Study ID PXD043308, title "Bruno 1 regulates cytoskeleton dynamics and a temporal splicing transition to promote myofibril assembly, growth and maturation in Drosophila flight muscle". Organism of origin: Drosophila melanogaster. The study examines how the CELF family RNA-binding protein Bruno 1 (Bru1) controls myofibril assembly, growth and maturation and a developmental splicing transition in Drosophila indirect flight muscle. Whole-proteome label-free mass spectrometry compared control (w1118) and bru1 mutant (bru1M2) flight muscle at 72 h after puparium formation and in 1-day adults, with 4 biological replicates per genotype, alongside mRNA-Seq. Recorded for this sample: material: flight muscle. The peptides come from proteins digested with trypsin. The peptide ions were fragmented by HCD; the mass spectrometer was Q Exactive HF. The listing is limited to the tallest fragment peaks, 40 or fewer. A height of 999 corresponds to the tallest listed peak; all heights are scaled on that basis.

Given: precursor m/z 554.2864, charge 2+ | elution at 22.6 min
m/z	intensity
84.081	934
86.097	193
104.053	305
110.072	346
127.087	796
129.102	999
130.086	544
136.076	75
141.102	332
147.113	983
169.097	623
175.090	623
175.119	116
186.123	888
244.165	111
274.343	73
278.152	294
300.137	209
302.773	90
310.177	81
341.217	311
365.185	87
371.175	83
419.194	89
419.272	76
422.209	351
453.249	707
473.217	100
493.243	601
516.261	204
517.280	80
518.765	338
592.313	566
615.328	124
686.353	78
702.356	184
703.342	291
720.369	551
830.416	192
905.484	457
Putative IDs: {"AMK(cam)QVAGSMK": "90%"}
Modifications: carbamidomethylation on K3 | Elemental formula: C45H82N14O14S2 | Calculated monoisotopic mass: 1106.5576 Da | Precursor mass error: +0.6 ppm | Intensity explained: 67% | Backbone bonds with an ion: 9 of 9 | Protein's organism: Drosophila melanogaster | Observed mass: 1106.558 Da | Order not shown by the fragments: none
Fragment matches: 84.081 is immonium K-NH3; 104.053 is immonium M; 129.102 is y1-H2O; 130.086 is y1-NH3; 147.113 is y1; 175.090 is a2; 278.152 is y2; 365.185 is y3; 371.175 is b3-NH3; 422.209 is y4; 453.249 is y8^2+; 493.243 is y5; 516.261 is b4; 518.765 is y9^2+; 592.313 is y6; 615.328 is b5; 702.356 is y7-H2O; 703.342 is y7-NH3; 720.369 is y7; 830.416 is b8; 905.484 is y8